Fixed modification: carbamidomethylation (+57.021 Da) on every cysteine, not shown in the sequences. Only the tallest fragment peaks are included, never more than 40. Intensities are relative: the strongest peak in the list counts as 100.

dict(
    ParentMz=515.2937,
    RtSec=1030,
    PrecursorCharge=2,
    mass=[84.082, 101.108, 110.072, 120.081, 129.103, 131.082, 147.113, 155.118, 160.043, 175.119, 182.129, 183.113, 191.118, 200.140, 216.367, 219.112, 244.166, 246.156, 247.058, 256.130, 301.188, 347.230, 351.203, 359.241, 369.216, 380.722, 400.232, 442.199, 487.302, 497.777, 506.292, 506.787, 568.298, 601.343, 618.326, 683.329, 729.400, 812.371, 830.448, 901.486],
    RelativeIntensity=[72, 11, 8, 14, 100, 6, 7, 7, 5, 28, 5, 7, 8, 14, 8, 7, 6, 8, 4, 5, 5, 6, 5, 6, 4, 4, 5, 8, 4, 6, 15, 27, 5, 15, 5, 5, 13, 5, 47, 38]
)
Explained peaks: 175.119 y1 +R | 246.156 y2 +A | 359.241 y3 +L | 487.302 y4 +Q | 601.343 y5 +N | 729.400 y6 +Q | 830.448 y7 +T | 901.486 y8 +A | 200.140 b2 +KA | 301.188 b3 +T | 182.129 b2-18 | 183.113 b2-17 | 101.108 a1 | 506.292 parent-18^2 | 506.787 parent-17^2 | 84.082 imm(K-17)
Rank 1: KATQNQLAR
ID confidence: firm
Close rivals: n/a
PTMs: none
Formula: C42H76N16O14
Calculated monoisotopic mass: 1028.5727 Da
Cleavages seen: 8 of 8
Protein: ATP synthase subunit alpha, chloroplastic (atpA, D1J797)
Termini: one end was not made by the enzyme

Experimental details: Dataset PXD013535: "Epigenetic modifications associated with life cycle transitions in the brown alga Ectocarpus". The analysed material came from Ectocarpus siliculosus. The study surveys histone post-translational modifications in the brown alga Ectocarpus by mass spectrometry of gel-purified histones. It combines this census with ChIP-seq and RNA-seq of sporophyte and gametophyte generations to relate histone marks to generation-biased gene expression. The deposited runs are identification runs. Sample details: strain: Ec32; material: histones from isolated nuclei; extract: acid-extracted histones, SDS-PAGE gel band, protease digest. Peptides were produced with trypsin as the protease. Recorded with HCD fragmentation (instrument: Q Exactive HF-X).